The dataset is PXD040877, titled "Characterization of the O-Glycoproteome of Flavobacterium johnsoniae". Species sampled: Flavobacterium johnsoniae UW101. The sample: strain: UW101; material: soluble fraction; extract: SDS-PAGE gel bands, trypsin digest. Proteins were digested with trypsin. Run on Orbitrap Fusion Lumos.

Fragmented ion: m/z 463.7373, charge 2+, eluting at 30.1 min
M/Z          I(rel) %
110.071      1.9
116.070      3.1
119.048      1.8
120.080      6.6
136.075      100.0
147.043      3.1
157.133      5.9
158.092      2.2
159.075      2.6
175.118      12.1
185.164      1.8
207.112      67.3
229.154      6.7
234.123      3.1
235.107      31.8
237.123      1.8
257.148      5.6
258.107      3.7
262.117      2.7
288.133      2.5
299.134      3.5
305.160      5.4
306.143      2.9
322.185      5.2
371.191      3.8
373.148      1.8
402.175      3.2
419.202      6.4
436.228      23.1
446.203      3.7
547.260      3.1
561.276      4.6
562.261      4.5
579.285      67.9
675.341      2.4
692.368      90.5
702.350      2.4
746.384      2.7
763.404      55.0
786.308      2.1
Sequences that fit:
1. YAIE[+14.0157]NFR (0.90)
Modified residues: methylation on E4 | Theoretical neutral mass: 925.4658 Da | Bonds covered: 6 of 6 | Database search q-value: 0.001 | Protein match: DNA-directed RNA polymerase subunit alpha (rpoA, A5FN15)
Peak annotations: 120.080 [imm F], 136.075 [imm Y], 158.092 [y1-NH3+], 175.118 [y1+], 207.112 [a2+], 229.154 [IE[+14.0157]-CO internal], 234.123 [NF-CO internal], 235.107 [b2+], 257.148 [IE[+14.0157] internal], 258.107 [E[+14.0157]N internal], 262.117 [NF internal], 305.160 [y2-NH3+], 322.185 [y2+], 371.191 [IE[+14.0157]N internal], 419.202 [y3-NH3+], 436.228 [y3+], 561.276 [y4-H2O+], 562.261 [y4-NH3+], 579.285 [y4+], 675.341 [y5-NH3+], 692.368 [y5+], 746.384 [y6-NH3+], 763.404 [y6+]